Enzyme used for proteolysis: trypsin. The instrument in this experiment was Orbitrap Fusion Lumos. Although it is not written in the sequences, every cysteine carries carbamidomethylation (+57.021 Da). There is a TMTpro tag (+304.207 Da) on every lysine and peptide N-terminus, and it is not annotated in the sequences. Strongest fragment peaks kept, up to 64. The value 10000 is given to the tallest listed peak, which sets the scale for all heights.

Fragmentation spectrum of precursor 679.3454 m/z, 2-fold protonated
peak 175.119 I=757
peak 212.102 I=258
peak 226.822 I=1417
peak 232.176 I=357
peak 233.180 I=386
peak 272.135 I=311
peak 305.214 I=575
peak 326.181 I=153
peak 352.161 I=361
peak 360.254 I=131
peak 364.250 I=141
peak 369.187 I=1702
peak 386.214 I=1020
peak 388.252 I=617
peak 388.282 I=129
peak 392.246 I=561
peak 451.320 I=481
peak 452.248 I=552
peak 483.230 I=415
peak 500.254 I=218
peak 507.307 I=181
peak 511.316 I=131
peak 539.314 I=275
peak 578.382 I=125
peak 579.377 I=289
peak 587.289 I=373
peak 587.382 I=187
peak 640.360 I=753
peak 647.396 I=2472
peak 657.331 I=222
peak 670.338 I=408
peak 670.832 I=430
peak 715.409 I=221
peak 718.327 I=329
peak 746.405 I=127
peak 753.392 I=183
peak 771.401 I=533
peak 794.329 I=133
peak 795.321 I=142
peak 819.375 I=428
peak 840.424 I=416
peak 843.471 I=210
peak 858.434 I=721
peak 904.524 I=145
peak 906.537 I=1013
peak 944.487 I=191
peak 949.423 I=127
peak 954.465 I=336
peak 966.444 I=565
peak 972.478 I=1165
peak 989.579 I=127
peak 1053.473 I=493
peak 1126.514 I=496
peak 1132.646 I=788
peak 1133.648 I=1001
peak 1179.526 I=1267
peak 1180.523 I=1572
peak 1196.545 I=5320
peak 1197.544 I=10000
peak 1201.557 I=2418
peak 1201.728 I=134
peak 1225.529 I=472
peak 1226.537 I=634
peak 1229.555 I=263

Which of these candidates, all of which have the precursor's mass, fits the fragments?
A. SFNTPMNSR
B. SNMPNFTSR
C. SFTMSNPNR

Candidate C. Matching the b and y ions to the spectrum gives 5 for A, 3 for B and 13 for C.

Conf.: 0.99
Fragment annotation:
m/z 175.119: y1
m/z 272.135: y2-NH3
m/z 305.214: whole tag
m/z 364.250: a1
m/z 369.187: y3-NH3
m/z 386.214: y3
m/z 392.246: b1
m/z 483.230: y4-NH3
m/z 500.254: y4
m/z 511.316: a2
m/z 539.314: b2
m/z 587.289: y5
m/z 640.360: b3
m/z 670.338: prec-H2O++
m/z 670.832: prec-NH3++
m/z 718.327: y6
m/z 753.392: b4-H2O
m/z 771.401: b4
m/z 819.375: y7
m/z 840.424: b5-H2O
m/z 858.434: b5
m/z 944.487: a6
m/z 949.423: y8-NH3
m/z 954.465: b6-H2O
m/z 966.444: y8
m/z 972.478: b6